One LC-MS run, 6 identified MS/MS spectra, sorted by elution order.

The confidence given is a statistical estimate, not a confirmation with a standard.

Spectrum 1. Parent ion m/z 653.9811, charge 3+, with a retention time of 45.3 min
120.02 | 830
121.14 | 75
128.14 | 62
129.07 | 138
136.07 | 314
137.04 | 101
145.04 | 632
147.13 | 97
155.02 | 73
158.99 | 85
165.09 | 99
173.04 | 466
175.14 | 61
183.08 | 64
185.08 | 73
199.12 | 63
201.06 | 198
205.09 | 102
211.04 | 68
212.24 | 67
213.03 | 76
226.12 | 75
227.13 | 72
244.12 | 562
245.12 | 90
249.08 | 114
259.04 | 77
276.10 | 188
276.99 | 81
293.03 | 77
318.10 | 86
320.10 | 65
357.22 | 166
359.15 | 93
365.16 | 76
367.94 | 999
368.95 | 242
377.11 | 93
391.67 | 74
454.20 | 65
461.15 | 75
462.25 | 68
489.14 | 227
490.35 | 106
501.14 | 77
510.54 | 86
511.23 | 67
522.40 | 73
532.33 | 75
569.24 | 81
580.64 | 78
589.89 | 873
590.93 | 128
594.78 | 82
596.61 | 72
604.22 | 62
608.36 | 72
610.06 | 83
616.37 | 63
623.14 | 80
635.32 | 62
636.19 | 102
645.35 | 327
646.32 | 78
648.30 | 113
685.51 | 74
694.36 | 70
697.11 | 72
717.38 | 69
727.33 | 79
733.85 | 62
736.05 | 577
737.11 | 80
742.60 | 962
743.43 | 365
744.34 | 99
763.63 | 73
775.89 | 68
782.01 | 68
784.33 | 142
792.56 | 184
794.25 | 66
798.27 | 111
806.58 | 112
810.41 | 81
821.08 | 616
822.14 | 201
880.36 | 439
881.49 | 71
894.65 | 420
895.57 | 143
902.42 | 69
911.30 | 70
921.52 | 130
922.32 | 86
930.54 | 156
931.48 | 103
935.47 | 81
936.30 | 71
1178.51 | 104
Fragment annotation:
m/z 147.13: y1+ +K
m/z 244.12: y2+ +P
m/z 357.22: y3+ +L
m/z 569.24: y5+ +PD
m/z 727.33: y7+ +SA
m/z 784.33: y8+ +G
m/z 921.52: y9+ +H
m/z 461.15: y9++
m/z 1178.51: y11+ +PC(cam)
m/z 589.89: y11++
m/z 736.05: y13++ +YE
m/z 792.56: y14++ +L
m/z 821.08: y15++ +G
m/z 894.65: y16++ +F
m/z 173.04: b2+ +TA
m/z 320.10: b3+ +F
m/z 377.11: b4+ +G
m/z 129.07: y1-H2O+
m/z 226.12: y2-H2O+
m/z 454.20: y4-H2O+
m/z 155.02: b2-H2O+
m/z 359.15: b4-H2O+
m/z 635.32: b6-H2O+
m/z 145.04: a2+
m/z 648.30: precursor-H2O+++
m/z 120.02: imm F
m/z 136.07: imm Y
Potential peptides:
- TAFGLYEPC(cam)HGSAPDLPK - secure

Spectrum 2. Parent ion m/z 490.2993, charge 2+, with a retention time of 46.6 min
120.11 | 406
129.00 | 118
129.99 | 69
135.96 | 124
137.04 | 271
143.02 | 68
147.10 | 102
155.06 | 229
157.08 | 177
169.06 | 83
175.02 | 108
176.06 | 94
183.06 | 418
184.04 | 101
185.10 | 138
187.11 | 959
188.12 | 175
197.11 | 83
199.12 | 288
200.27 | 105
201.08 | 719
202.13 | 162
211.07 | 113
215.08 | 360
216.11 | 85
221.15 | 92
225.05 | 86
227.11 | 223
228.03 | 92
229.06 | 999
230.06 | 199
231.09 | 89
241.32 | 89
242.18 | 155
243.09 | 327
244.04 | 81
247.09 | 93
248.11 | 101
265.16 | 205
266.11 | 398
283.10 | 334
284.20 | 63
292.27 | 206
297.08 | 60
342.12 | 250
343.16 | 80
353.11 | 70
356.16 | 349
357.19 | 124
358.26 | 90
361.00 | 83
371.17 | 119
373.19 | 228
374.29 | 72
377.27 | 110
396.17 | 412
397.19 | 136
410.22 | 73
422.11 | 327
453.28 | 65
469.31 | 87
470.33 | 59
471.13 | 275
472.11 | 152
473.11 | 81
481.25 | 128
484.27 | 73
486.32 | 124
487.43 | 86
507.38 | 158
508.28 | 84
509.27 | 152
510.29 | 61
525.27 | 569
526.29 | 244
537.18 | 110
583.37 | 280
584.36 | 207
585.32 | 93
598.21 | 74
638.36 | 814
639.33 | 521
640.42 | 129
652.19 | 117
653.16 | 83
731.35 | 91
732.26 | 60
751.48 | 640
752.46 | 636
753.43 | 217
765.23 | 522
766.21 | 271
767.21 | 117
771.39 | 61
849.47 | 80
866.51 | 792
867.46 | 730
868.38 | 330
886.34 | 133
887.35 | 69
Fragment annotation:
m/z 155.06: y1+ +K(+8)
m/z 283.10: y2+ +Q
m/z 396.17: y3+ +L
m/z 525.27: y4+ +E
m/z 638.36: y5+ +I
m/z 751.48: y6+ +I
m/z 866.51: y7+ +D
m/z 229.06: b2+ +ID
m/z 342.12: b3+ +I
m/z 137.04: y1-H2O+
m/z 265.16: y2-H2O+
m/z 849.47: y7-NH3+
m/z 211.07: b2-H2O+
m/z 201.08: a2+
m/z 481.25: precursor-H2O++
m/z 397.19: y3+ isotope
m/z 526.29: y4+ isotope
Potential peptides:
- IDIIELQK(+8) - secure

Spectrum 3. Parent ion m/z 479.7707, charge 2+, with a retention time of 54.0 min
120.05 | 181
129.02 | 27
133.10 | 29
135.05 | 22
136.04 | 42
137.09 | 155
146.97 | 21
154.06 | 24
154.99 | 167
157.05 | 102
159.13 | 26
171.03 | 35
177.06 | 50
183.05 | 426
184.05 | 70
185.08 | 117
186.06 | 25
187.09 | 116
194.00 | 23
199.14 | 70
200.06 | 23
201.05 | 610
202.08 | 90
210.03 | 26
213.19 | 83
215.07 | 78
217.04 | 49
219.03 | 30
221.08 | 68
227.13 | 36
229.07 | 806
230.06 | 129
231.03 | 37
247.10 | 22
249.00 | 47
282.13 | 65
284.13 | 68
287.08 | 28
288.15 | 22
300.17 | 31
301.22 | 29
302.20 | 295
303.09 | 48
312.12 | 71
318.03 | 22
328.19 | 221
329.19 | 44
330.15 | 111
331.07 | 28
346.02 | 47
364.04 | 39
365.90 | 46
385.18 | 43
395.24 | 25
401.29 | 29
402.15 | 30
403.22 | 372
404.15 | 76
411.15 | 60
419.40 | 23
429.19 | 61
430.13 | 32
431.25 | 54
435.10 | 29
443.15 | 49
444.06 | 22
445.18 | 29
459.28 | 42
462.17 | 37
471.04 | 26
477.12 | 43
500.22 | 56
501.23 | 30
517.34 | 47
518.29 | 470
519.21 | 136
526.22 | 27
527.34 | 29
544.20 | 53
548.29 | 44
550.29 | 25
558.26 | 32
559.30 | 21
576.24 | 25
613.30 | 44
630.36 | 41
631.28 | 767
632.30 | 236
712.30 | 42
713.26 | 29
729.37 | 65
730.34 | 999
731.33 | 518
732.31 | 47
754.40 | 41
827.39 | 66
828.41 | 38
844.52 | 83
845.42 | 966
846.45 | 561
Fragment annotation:
m/z 154.99: y1+ +K(+8)
m/z 302.20: y2+ +F
m/z 403.22: y3+ +T
m/z 518.29: y4+ +D
m/z 631.28: y5+ +L
m/z 730.34: y6+ +V
m/z 845.42: y7+ +D
m/z 229.07: b2+ +LD
m/z 328.19: b3+ +V
m/z 137.09: y1-H2O+
m/z 284.13: y2-H2O+
m/z 385.18: y3-H2O+
m/z 500.22: y4-H2O+
m/z 613.30: y5-H2O+
m/z 827.39: y7-H2O+
m/z 201.05: a2+
m/z 300.17: a3+
m/z 120.05: imm F
m/z 404.15: y3+ isotope
m/z 519.21: y4+ isotope
m/z 632.30: y5+ isotope
m/z 731.33: y6+ isotope
m/z 846.45: y7+ isotope
Potential peptides:
- LDVLDTFK(+8) - secure

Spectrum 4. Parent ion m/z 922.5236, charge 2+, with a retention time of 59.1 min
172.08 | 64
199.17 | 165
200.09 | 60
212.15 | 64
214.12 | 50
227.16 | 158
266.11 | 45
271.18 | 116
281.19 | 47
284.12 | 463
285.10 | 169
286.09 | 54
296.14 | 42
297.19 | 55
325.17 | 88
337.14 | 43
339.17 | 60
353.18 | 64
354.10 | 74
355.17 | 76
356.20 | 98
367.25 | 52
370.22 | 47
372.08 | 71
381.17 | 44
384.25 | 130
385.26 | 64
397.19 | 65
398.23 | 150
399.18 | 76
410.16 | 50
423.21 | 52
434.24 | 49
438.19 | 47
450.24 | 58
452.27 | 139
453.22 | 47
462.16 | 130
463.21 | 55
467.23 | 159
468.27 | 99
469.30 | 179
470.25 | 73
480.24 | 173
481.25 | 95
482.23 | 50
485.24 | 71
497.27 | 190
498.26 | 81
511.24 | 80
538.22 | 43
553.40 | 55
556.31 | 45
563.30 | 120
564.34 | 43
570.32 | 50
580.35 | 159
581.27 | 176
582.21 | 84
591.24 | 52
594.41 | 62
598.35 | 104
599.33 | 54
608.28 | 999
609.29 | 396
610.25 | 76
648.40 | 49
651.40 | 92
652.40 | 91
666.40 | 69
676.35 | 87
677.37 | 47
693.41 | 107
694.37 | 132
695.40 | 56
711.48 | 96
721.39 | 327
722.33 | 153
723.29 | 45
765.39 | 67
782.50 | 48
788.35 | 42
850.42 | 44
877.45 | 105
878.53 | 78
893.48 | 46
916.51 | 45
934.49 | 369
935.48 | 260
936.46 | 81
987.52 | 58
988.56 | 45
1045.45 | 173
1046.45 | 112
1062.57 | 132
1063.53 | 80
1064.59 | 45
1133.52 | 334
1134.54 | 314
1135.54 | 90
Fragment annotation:
m/z 284.12: y2+ +HQ
m/z 397.19: y3+ +I
m/z 511.24: y4+ +N
m/z 608.28: y5+ +P
m/z 721.39: y6+ +L
m/z 877.45: y8+ +GV
m/z 934.49: y9+ +G
m/z 1062.57: y10+ +Q
m/z 1133.52: y11+ +A
m/z 227.16: b2+ +LL
m/z 398.23: b4+ +GN
m/z 497.27: b5+ +V
m/z 598.35: b6+ +T
m/z 711.48: b7+ +I
m/z 782.50: b8+ +A
m/z 591.24: y5-NH3+
m/z 916.51: y9-H2O+
m/z 381.17: b4-NH3+
m/z 480.24: b5-NH3+
m/z 580.35: b6-H2O+
m/z 581.27: b6-NH3+
m/z 693.41: b7-H2O+
m/z 694.37: b7-NH3+
m/z 765.39: b8-NH3+
m/z 893.48: b9-NH3+
m/z 199.17: a2+
m/z 370.22: a4+
m/z 469.30: a5+
m/z 570.32: a6+
m/z 498.26: b5+ isotope
m/z 582.21: b6-NH3+ isotope
m/z 599.33: b6+ isotope
m/z 609.29: y5+ isotope
m/z 695.40: b7-NH3+ isotope
m/z 722.33: y6+ isotope
m/z 935.48: y9+ isotope
m/z 1063.53: y10+ isotope
Potential peptides:
- LLGNVTIAQGGVLPNIHQ - secure

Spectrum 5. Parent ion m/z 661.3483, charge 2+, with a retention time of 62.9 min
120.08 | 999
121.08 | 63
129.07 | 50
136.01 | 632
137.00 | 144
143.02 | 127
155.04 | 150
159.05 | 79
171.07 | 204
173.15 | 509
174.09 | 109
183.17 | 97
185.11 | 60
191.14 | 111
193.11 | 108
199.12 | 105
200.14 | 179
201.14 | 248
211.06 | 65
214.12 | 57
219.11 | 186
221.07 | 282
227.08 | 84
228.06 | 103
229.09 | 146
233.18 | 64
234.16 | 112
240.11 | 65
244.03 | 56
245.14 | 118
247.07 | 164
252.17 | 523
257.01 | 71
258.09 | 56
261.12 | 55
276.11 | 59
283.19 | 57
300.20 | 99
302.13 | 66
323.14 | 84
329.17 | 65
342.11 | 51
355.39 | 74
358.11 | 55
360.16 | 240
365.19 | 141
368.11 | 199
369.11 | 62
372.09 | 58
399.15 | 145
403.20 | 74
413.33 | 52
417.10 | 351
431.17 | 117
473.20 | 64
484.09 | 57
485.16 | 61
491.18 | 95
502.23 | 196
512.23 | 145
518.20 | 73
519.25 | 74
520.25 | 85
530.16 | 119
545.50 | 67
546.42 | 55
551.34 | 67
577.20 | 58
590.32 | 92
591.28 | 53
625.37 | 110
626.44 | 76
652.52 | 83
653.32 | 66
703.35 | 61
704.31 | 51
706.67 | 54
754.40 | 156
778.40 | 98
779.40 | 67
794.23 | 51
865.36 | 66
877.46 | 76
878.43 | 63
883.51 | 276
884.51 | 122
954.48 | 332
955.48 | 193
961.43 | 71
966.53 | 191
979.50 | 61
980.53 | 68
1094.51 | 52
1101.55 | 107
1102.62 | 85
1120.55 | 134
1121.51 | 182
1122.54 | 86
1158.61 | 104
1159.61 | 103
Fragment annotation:
m/z 155.04: y1+ +K(+8)
m/z 252.17: y2+ +P
m/z 365.19: y3+ +L
m/z 512.23: y4+ +F
m/z 625.37: y5+ +L
m/z 754.40: y6+ +E
m/z 883.51: y7+ +E
m/z 954.48: y8+ +A
m/z 1101.55: y9+ +F
m/z 1158.61: y10+ +G
m/z 221.07: b2+ +YG
m/z 368.11: b3+ +F
m/z 234.16: y2-H2O+
m/z 865.36: y7-H2O+
m/z 193.11: a2+
m/z 652.52: precursor-H2O++
m/z 120.08: imm F
m/z 369.11: b3+ isotope
m/z 884.51: y7+ isotope
m/z 955.48: y8+ isotope
m/z 1102.62: y9+ isotope
Potential peptides:
- YGFAEELFLPK(+8) - secure

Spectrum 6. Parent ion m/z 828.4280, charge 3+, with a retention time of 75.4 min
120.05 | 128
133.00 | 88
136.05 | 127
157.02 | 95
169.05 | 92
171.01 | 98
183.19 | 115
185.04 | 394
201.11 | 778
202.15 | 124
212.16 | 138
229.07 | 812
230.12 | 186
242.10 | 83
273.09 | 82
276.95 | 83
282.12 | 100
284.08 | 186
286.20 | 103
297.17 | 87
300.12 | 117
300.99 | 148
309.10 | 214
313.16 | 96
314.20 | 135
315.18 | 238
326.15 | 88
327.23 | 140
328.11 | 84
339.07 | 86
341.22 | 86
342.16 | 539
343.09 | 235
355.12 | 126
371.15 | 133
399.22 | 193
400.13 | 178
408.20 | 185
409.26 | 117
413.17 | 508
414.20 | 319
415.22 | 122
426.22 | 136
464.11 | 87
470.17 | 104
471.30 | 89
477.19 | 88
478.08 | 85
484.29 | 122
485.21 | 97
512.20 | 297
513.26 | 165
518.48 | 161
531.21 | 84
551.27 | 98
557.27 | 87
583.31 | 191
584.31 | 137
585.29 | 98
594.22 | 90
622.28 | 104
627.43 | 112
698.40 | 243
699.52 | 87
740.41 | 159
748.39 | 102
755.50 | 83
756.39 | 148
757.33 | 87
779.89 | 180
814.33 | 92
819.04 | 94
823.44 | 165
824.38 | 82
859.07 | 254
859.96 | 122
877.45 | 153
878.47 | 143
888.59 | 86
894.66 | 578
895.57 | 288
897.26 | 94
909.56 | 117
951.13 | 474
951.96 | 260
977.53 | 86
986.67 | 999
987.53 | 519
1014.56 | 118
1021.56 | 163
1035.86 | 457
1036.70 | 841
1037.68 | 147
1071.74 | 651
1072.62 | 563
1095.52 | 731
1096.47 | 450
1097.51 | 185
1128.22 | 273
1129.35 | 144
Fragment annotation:
m/z 185.04: y1+ +R(+10)
m/z 300.12: y2+ +D
m/z 399.22: y3+ +V
m/z 756.39: y6+ +EDL
m/z 1095.52: y9+ +PEI
m/z 698.40: y11++ +HY
m/z 779.89: y12++ +Y
m/z 823.44: y13++ +S
m/z 859.07: y14++ +A
m/z 894.66: y15++ +A
m/z 951.13: y16++ +I
m/z 1035.86: y18++ +VA
m/z 1071.74: y19++ +A
m/z 1128.22: y20++ +L
m/z 229.07: b2+ +DL
m/z 342.16: b3+ +L
m/z 413.17: b4+ +A
m/z 583.31: b6+ +VA
m/z 282.12: y2-H2O+
m/z 201.11: a2+
m/z 484.29: a5+
m/z 314.20: a3+ or y5++
m/z 512.20: y4+ or b5+
m/z 977.53: b18-H2O++ or y17-H2O++
m/z 986.67: y17++ or b18++
m/z 136.05: imm Y
m/z 757.33: y6+ isotope
m/z 1096.47: y9+ isotope
Potential peptides:
- DLLAVAIAASYHYPEIEDLVDR(+10) - secure

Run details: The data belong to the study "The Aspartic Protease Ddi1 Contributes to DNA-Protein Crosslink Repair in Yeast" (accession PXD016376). Species: Saccharomyces cerevisiae. The study asks whether the conserved aspartic protease Ddi1 helps repair DNA-protein crosslinks in budding yeast. Chromatin from yeast lacking WSS1 and DDI1, complemented with either wild-type DDI1 or the protease-dead ddi1-D220A and treated with hydroxyurea, was compared by SILAC proteomics. Experimental condition: material: chromatin fraction. Proteins were cut into peptides with trypsin. Fragment spectra were generated by HCD and measured on Orbitrap Fusion. The fragment scans are low resolution (about ±0.5 m/z).